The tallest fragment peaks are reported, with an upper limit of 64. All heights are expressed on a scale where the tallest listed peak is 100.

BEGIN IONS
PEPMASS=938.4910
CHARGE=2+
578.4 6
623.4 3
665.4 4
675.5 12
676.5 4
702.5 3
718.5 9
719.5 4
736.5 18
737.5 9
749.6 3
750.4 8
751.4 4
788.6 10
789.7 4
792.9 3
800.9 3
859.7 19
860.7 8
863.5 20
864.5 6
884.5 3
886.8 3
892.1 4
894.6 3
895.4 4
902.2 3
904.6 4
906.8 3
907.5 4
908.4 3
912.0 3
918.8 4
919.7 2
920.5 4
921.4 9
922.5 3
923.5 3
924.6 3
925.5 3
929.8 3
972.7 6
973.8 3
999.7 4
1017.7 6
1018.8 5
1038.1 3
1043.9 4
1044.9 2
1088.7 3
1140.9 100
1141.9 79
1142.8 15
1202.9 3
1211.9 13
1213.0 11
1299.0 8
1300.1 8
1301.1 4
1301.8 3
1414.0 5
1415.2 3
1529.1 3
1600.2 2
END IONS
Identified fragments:
ion	m/z
y6	675.5
y7 +I	788.6
y8 +A	859.7
y9 +L	972.7
y10 +A	1043.9
y11 +P	1140.9
y12 +A	1211.9
y13 +S	1299.0
y14 +D	1414.0
y15 +D	1529.1
b5	578.4
b6 +S	665.4
b7 +A	736.5
b9 +PA	904.6
b10 +L	1017.7
b11 +A	1088.7
b7-18	718.5
b10-18	999.7
prec-18^2+	929.8
y6 iso1	676.5
b7-18 iso1	719.5
b7 iso1	737.5
y7 iso1	789.7
y8 iso1	860.7
y9 iso1	973.8
b10 iso1	1018.8
y10 iso1	1044.9
y11 iso1	1141.9
y12 iso1	1213.0
y13 iso1	1300.1
y14 iso1	1415.2
Best match: LYADDSAPALAINATIEK
Probability: 99%
PTMs: none; Chemical formula: C83H134N20O29; Theoretical neutral mass: 1874.9626 Da; Error: +2.6 ppm; Neutral mass: 1874.967 Da

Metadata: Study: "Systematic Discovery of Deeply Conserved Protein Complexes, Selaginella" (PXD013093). Taxon: Selaginella moellendorffii. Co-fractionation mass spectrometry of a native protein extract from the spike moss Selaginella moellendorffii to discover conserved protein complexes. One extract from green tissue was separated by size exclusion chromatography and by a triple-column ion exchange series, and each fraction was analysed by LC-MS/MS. Experimental condition: run type: fraction series; material: green tissue; extract: native protein extract, size exclusion chromatography; fraction: SEC fraction 30. The sample was digested using trypsin. Acquired on Orbitrap Fusion Lumos. Fragment masses are of low resolution, good to about 0.5 m/z.